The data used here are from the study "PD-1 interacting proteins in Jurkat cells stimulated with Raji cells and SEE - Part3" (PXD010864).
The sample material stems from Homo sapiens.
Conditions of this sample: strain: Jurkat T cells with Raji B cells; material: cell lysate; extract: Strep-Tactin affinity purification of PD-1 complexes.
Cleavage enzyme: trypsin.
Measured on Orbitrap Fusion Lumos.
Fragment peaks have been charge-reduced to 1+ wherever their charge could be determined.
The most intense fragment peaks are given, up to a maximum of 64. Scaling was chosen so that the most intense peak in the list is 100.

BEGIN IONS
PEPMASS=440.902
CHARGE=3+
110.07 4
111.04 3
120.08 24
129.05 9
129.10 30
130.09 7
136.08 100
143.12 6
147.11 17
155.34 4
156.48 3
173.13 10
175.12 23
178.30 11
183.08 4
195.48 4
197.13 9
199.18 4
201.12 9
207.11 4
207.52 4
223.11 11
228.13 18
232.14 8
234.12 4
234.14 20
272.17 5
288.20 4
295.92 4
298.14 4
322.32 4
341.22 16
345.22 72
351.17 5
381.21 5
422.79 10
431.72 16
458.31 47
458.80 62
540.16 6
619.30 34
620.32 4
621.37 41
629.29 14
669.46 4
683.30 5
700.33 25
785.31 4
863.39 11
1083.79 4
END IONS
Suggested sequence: [Carbamidomethyl]-QKADEAYLIGR
Est. probability: 0.25
Lower-ranked matches: QK[Carbamidomethyl]ADEAYLIGR, 0.25; QKADE[Carbamidomethyl]AYLIGR, 0.15; QKAD[Carbamidomethyl]EAYLIGR, 0.10
The peaks do not settle the modification site.
Neutral mass: 1319.684 Da
Peaks accounted for (top candidate):
ion	m/z
imm Y	136.08
y1	175.12
y2	232.14
y3	345.22
y4	458.31
y5	621.37
b5	629.29
b6-NH3	683.30
b6	700.33
b7	863.39